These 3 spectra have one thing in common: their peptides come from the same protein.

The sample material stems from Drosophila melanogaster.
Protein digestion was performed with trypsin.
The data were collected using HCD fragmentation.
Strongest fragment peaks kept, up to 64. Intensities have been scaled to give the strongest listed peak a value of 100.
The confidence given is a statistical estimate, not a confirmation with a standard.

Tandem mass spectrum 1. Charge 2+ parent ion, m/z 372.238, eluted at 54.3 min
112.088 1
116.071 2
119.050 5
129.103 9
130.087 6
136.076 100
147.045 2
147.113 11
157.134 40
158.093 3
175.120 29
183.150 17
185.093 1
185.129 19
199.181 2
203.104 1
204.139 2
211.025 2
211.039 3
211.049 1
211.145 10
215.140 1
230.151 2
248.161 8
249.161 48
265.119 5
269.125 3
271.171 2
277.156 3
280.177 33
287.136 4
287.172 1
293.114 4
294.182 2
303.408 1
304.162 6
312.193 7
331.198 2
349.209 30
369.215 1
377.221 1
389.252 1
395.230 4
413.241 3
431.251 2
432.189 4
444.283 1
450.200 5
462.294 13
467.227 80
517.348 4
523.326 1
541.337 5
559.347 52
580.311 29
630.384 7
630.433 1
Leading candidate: LAPITTK (confidence 0.99)
Assigned peaks:
129.103	y1-18
130.087	y1-17
147.113	y1
157.134	a2
185.129	b2
230.151	y2-18
248.161	y2
271.171	y5-18^2
280.177	y5^2
294.182	internal PIT-18
312.193	internal PIT
331.198	y3-18
349.209	y3
413.241	internal PITT
444.283	y4-18
462.294	y4
541.337	y5-18
559.347	y5
630.384	y6

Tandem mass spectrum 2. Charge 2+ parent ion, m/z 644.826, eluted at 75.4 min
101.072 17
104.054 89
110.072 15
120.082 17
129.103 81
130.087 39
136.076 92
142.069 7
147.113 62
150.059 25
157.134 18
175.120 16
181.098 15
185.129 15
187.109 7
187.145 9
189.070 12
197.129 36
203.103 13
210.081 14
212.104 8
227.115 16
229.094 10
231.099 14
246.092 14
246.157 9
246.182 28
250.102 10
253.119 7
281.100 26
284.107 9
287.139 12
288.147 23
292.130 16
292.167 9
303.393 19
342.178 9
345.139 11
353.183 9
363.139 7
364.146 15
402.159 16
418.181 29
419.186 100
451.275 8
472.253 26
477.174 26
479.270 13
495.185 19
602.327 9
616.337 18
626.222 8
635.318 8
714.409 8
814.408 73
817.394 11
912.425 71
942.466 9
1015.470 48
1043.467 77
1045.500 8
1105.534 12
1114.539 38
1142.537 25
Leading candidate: SRIDYYGGMVK (confidence 0.99)
Assigned peaks:
104.054	Imm-M
129.103	y1-18
130.087	y1-17
136.076	Imm-Y
147.113	y1
227.115	b2-17
246.092	internal GGM
246.182	y2
472.253	b4
635.318	b5
817.394	y7
912.425	b8
1015.470	a9
1043.467	b9
1045.500	y9
1114.539	a10
1142.537	b10

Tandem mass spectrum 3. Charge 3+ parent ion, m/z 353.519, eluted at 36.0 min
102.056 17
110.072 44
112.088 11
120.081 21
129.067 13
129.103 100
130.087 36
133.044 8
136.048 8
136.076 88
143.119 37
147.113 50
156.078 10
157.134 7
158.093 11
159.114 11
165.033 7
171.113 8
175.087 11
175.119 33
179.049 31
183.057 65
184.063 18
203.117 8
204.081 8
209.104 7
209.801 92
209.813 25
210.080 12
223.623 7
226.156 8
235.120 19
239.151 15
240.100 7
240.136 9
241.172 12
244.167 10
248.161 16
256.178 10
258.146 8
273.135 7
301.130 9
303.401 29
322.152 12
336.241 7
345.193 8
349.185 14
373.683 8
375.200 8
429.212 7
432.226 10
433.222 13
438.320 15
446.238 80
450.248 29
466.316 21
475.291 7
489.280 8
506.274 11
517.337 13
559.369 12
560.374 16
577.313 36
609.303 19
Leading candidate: KSPHYPSSR (confidence 0.99)
Assigned peaks:
110.072	Imm-H
112.088	Imm-R-17
136.076	Imm-Y
158.093	y1-17
175.119	y1
223.623	y4^2
322.152	internal SPH
349.185	y3
373.683	y6^2
429.212	y4-17
433.222	b4-17
446.238	y4
450.248	b4
609.303	y5

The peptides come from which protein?
26-29kD-proteinase (CtsK1, Q9V3U6).

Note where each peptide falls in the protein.
SRIDYYGGMVK (57-67), LAPITTK (83-89), KSPHYPSSR (157-165).

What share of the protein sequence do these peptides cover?
The sequence coverage is 27 of 549 residues, equal to 5%.